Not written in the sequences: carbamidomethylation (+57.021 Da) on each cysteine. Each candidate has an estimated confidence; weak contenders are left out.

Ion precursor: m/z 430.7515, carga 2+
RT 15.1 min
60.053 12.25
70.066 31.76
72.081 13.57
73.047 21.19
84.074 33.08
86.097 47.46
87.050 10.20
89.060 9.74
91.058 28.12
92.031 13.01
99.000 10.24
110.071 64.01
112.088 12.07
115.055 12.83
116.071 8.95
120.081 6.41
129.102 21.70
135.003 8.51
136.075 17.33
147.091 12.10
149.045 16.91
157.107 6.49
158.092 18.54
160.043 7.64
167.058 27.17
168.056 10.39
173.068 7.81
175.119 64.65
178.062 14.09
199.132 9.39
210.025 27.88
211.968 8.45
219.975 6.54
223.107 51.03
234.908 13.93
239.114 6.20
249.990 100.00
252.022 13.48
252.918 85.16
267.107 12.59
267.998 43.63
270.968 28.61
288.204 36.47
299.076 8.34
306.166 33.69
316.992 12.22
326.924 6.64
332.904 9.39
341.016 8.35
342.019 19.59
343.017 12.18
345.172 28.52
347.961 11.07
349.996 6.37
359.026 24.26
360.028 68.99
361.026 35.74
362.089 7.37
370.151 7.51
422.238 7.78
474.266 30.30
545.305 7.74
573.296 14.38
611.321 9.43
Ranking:
  RTVSEIR | 85%
  something else | 15%
Monoisotopic mass: 859.4876 Da; Precursor mass error: +1.0 ppm; Bond coverage: 2 of 6; Protein: Phospholipid-transporting ATPase IA (Atp8a1, P70704); Protein's organism: Mus musculus; Measured neutral mass: 859.488 Da; Order not shown by the fragments: R1-E5
Fragment matches: 175.119 -> y(1), 288.204 -> y(2), 573.296 -> b(5), 157.107 -> y(1)-H2O, 158.092 -> y(1)-NH3, 545.305 -> a(5), 422.238 -> parent-NH3 2+, 72.081 -> immonium V, 86.097 -> immonium L/I, 112.088 -> immonium R-NH3

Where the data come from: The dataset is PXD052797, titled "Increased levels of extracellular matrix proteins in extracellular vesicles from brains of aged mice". Organism of origin: Mus musculus. Recorded for this sample: strain: C57BL/6J; material: brain extracellular vesicles. Peptides were produced with trypsin as the protease. The peptides were measured on Q Exactive HF.